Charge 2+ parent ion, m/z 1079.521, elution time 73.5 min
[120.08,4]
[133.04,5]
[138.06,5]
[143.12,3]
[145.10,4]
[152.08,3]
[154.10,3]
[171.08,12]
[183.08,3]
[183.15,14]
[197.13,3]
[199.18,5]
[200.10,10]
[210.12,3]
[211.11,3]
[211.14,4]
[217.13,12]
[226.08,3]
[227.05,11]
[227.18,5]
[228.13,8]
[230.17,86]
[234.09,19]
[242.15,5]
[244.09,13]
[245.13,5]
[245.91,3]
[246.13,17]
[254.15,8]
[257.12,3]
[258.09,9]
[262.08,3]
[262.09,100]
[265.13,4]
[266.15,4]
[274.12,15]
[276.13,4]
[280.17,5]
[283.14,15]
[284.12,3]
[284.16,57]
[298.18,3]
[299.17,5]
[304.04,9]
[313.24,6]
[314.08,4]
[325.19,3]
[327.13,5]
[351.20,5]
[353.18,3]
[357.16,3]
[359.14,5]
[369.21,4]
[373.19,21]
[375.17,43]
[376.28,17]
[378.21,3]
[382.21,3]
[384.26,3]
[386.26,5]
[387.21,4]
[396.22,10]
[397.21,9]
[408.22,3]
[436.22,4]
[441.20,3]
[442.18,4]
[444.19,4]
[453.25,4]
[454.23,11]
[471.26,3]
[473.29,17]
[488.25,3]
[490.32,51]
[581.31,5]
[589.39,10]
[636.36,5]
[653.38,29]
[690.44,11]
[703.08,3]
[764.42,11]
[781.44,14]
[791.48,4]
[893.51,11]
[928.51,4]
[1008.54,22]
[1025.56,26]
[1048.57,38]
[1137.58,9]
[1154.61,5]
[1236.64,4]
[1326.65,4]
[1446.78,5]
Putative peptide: TC(cam)LLNETGDEPFQYK(tmt)N
Probability correct: 0.99
Monoisotopic mass: 2157.0251 Da
Matched intensity: 50%
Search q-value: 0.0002
Residues the ladder does not order: T1-C2, N5-T7, G8-D9, K15-N16
Fragment assignments: 120.08 (Imm-F) | 133.04 (Imm-C(cam)) | 230.17 (cleaved tag) | 234.09 (a2) | 262.09 (b2) | 357.16 (b3-18) | 373.19 (internal PFQ) | 375.17 (b3) | 387.21 (internal C(cam)LL) | 473.29 (y2-17) | 488.25 (b4) | 490.32 (y2) | 636.36 (y3-17) | 653.38 (y3) | 764.42 (y4-17) | 781.44 (y4) | 893.51 (internal PFQYK(tmt)) | 928.51 (y5) | 1008.54 (y6-17) | 1025.56 (y6) | 1137.58 (y7-17) | 1154.61 (y7) | 1326.65 (y9)

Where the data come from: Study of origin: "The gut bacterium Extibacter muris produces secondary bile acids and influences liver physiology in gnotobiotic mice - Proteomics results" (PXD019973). The sample is from Mus musculus. Conditions of this sample: material: liver. Proteins were subjected to digestion with trypsin. The measurements were made on Q Exactive HF.